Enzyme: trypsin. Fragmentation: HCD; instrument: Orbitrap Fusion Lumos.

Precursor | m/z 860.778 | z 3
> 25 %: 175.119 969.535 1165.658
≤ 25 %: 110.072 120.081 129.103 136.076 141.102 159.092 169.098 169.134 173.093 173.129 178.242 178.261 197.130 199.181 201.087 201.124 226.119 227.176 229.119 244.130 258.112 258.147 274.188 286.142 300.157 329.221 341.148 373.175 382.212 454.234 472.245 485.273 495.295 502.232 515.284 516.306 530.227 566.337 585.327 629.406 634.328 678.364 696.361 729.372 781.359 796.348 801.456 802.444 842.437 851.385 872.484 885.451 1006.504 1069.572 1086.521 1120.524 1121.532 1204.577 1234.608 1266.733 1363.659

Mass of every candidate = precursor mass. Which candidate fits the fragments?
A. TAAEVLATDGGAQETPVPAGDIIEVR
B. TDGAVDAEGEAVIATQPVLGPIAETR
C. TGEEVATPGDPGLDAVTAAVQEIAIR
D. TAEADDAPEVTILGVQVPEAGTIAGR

A = TAAEVLATDGGAQETPVPAGDIIEVR. b and y ions with a match: 14 for A, 1 for B, 1 for C and 3 for D.

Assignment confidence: 99%
Labelled peaks:
| m/z | ion |
|---|---|
| 141.10 | int(PA-CO) |
| 169.10 | int(PA) |
| 169.13 | int(PV-CO) |
| 173.09 | b2 |
| 175.12 | y1 |
| 197.13 | int(PV) |
| 199.18 | int(II-CO) |
| 201.09 | int(AE) |
| 201.12 | int(EV-CO) |
| 226.12 | b3-H2O |
| 227.18 | int(II) |
| 229.12 | int(EV) |
| 244.13 | b3 |
| 258.11 | int(QE) |
| 274.19 | y2 |
| 286.14 | int(GDI) |
| 300.16 | int(AEV) |
| 341.15 | int(PAGD) |
| 373.18 | b4 |
| 454.23 | b5-H2O |
| 472.25 | b5 |
| 485.27 | y9²⁺ |
| 516.31 | y4 |
| 585.33 | b6 |
| 629.41 | y5 |
| 801.46 | y7 |
| 872.48 | y8 |
| 969.54 | y9 |
| 1165.66 | y11 |